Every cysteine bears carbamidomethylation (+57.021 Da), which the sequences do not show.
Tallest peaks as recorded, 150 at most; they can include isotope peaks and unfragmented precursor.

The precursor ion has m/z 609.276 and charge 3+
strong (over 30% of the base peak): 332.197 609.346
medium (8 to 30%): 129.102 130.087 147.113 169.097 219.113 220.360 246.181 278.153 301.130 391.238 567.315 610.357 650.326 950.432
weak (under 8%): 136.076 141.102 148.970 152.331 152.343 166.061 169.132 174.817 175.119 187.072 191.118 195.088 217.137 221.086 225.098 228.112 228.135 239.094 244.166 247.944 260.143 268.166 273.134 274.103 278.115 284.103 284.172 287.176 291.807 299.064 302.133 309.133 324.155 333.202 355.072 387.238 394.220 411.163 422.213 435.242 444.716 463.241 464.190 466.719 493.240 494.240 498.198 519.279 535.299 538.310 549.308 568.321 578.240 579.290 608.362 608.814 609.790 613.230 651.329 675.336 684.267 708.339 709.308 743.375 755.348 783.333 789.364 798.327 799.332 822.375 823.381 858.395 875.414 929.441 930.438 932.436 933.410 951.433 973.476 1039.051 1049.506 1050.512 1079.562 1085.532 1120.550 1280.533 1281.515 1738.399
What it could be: {"YHYNYGVADSHTGDVK": "99%"}
Mods: none; Elemental formula: C81H112N22O27; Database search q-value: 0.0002; From protein: Cuticular protein 62Bc, isoform A (Cpr62Bc, Q9W077); Position in protein: 54-69; Protein's organism: Drosophila melanogaster; Measured neutral mass: 1824.806 Da; Residues whose order the peaks leave open: Y1-H2, S10-H11, T12-D14
Annotation:
147.113  y1
301.130  b2
129.102  y1-H2O
246.181  y2
130.087  y1-NH3
950.432  b8-H2O
136.076  Y immonium
273.134  a2
929.441  y9
260.143  y5(2+)
798.327  b6
1085.532  y11
519.279  y5
302.133  b2 13C
743.375  y7
498.198  internal-YNYG
464.190  b3
578.240  b4
411.163  internal-ADSH
951.433  b8-H2O 13C
930.438  y9 13C
858.395  y8
799.332  b6 13C
274.103  internal-ADS
228.135  internal-GVA

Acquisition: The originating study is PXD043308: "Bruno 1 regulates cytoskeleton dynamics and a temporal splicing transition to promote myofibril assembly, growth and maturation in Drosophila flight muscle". Species sampled: Drosophila melanogaster. The sample: material: flight muscle. The protease here was trypsin. The peptide ions were fragmented by HCD; the mass spectrometer was Q Exactive HF.